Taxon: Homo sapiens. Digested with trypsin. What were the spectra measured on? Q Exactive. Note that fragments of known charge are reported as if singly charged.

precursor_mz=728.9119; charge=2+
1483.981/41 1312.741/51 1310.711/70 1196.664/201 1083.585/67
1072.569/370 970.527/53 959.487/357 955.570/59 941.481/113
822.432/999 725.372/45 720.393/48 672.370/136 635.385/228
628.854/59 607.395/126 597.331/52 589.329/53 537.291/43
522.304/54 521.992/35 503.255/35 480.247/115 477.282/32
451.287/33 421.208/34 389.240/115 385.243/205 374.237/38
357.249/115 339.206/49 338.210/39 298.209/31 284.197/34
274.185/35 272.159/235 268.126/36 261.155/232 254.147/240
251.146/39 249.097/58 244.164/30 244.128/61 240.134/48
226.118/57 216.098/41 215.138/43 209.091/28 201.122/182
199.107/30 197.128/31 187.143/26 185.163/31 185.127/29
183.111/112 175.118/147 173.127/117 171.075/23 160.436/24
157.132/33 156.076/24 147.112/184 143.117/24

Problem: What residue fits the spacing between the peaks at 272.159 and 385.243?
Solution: Observed difference: 113.084. Matching residue: leucine or isoleucine (L/I). Residue mass: 113.084.

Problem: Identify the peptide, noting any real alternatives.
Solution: ISAILHPSTYLNK
Confidence: 0.99

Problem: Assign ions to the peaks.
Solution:
  147.112 y1+
  261.155 y2+
  374.237 y3+
  725.372 y6+
  822.432 y7+
  959.487 y8+
  480.247 y8++
  1072.569 y9+
  628.854 y11++
  672.370 y12++
  201.122 b2+
  272.159 b3+
  385.243 b4+
  635.385 b6+
  1083.585 b10+
  1196.664 b11+
  1310.711 b12+
  244.128 y2-NH3+
  941.481 y8-H2O+
  183.111 b2-H2O+
  254.147 b3-H2O+
  173.127 a2+
  244.164 a3+
  357.249 a4+
  720.393 precursor-NH3++
  157.132 AI-CO internal
  185.127 AI internal
  298.209 AIL internal

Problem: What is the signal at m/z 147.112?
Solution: The ion y1+ gives the peak at m/z 147.112; it corresponds to the last residue (K), charge 1+.